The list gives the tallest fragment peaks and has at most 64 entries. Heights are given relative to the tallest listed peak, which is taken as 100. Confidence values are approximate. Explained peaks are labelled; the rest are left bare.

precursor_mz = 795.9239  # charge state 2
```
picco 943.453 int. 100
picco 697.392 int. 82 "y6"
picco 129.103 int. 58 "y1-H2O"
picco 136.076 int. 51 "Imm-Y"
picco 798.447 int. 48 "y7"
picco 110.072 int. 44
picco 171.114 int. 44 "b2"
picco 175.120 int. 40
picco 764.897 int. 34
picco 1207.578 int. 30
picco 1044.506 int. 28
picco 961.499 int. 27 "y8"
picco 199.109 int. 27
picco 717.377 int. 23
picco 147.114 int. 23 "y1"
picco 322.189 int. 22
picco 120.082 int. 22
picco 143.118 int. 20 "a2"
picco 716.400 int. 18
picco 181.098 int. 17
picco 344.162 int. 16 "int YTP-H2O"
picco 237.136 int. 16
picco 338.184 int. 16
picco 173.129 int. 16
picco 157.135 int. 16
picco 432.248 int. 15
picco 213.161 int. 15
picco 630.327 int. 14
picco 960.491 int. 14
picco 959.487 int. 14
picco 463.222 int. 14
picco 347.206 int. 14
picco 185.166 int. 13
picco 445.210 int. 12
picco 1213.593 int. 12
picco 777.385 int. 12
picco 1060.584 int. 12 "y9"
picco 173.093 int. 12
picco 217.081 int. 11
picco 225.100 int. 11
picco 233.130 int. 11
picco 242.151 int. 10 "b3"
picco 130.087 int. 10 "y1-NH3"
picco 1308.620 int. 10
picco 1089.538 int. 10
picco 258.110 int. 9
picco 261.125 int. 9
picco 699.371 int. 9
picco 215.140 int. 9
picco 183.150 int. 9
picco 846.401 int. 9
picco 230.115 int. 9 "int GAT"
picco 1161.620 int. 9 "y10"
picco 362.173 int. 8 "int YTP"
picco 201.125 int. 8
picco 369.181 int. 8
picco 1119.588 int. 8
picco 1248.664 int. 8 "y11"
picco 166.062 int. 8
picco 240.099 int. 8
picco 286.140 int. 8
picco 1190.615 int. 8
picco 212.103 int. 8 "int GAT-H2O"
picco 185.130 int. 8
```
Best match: LGATSTVYTPPDQLK, 0.99
Mods: none; Elemental formula: C71H115N17O24; Monoisotopic mass: 1589.8301 Da; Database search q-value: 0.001; Precursor neutral mass: 1589.833 Da; Residues whose order the peaks leave open: L1-G2, P10-L14
Another precursor seems to contribute: ALPTYTPESPADATR (2+, m/z 795.39): y1 175.120, b2 185.130, y3 347.206, y6 630.327, y8 846.401, y9 943.453, y10 1044.506, y12 1308.620

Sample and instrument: Digested with trypsin. Fragmentation: HCD.